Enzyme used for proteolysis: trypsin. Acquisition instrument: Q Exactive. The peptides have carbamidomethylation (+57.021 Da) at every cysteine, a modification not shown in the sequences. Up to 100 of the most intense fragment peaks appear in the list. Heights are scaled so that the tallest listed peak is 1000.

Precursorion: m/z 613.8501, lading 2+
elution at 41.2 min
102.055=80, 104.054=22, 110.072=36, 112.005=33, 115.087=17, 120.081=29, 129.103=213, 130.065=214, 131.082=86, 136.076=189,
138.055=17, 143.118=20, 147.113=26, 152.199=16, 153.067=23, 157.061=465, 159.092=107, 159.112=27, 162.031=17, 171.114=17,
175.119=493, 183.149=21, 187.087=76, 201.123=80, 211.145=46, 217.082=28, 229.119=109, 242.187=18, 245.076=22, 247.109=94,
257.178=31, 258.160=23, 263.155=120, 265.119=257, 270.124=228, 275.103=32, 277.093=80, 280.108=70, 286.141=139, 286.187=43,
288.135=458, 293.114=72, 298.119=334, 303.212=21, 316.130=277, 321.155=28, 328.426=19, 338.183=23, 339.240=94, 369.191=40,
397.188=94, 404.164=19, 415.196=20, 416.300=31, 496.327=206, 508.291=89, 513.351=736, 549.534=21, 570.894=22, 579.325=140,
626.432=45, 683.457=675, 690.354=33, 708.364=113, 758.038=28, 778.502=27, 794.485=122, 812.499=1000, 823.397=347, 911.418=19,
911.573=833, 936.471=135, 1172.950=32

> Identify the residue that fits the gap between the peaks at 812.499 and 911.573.
Gap of 99.074 observed, consistent with residue mass 99.068 for valine (V).

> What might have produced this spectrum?
EWVEGIPLKR (confidence 99%)

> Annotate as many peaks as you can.
102.055 = a1; 143.118 = internal GI-CO; 159.092 = Imm-W; 171.114 = internal GI; 175.119 = y1; 183.149 = internal IP-CO; 201.123 = internal VE-CO; 211.145 = internal IP; 229.119 = internal VE; 242.187 = internal LK; 286.141 = internal VEG; 286.187 = y2-NH3; 288.135 = a2; 298.119 = b2-H2O; 303.212 = y2; 316.130 = b2; 339.240 = internal PLK; 397.188 = b3-H2O; 415.196 = b3; 416.300 = y3; 496.327 = y4-NH3; 513.351 = y4; 626.432 = y5; 683.457 = y6; 794.485 = y7-H2O; 812.499 = y7; 911.573 = y8
Likely co-fragmented peptide: EYIDEAGLYR/2 at m/z 614.80, with 293.114 = b2; 338.183 = y2; 508.291 = y4; 579.325 = y5; 708.364 = y6; 823.397 = y7